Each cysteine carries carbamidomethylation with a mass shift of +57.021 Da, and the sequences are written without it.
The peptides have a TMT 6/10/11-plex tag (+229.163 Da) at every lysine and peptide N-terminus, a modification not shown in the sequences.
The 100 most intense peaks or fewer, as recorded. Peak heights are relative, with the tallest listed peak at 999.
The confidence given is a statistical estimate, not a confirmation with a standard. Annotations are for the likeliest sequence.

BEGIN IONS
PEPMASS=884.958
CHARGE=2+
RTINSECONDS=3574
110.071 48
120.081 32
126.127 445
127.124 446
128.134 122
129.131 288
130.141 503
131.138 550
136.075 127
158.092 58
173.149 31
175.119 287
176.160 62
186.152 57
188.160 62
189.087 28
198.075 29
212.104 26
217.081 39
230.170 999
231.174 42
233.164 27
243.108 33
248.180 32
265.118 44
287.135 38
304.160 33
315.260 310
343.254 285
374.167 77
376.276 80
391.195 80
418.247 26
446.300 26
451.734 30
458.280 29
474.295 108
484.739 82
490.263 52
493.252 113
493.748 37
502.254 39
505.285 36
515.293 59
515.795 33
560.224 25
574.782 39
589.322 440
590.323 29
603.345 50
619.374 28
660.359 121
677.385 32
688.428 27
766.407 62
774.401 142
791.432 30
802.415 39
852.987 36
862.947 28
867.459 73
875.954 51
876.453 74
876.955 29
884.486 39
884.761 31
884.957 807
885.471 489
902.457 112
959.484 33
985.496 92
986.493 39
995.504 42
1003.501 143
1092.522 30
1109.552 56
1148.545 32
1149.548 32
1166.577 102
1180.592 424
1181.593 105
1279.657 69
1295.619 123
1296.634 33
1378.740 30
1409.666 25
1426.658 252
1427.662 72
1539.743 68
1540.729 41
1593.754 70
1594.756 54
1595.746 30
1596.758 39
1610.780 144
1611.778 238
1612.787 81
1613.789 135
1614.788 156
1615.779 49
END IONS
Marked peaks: 175.119 is y1, 304.160 is y2, 391.195 is y3, 490.263 is y4, 603.345 is y5, 766.407 is y6, 867.459 is y7, 995.504 is y8, 1109.552 is y9, 1180.592 is y10, 1295.619 is y11, 1426.658 is y12, 343.254 is b1, 474.295 is b2, 589.322 is b3, 660.359 is b4, 774.401 is b5, 902.457 is b6, 1003.501 is b7, 1166.577 is b8, 1279.657 is b9, 1378.740 is b10, 158.092 is y1-NH3, 287.135 is y2-NH3, 374.167 is y3-NH3, 1092.522 is y9-NH3, 985.496 is b7-H2O, 1148.545 is b8-H2O, 1149.548 is b8-NH3, 315.260 is a1, 446.300 is a2, 875.954 is parent-H2O++, 876.453 is parent-NH3++, 884.957 is parent++, 189.087 is int. SE-CO, 217.081 is int. SE, 243.108 is int. NQ, 265.118 is int. TY, 136.075 is Imm-Y, 230.170 is intact tag, 126.127 is tag reporter, 127.124 is tag reporter, 128.134 is tag reporter, 129.131 is tag reporter, 130.141 is tag reporter, 131.138 is tag reporter, 231.174 is intact tag iso1, 590.323 is b3 iso1, 876.955 is parent-NH3++ iso1, 986.493 is b7-H2O iso1, 1181.593 is y10 iso1, 1427.662 is y12 iso1
Matches:
- IMDANQTYLVSER (0.99)
PTMs: only the fixed ones | Molecular formula: C73[13C]4H126N19[15N]O25S | Calculated mass: 1767.9028 Da | Explained intensity: 74% | Bonds covered: 12 of 12 | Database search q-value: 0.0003 | Neutral mass: 1767.901 Da | Peptide ends: one end was not made by the enzyme | Order taken from the database: none

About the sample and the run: The study's record names Homo sapiens and Mus musculus. Sample details: method: TMT isobaric labelling, high pH reversed-phase fractionation, nanoLC-MS/MS DDA; fraction: fraction 10. Digested with trypsin. The spectra were recorded with HCD fragmentation.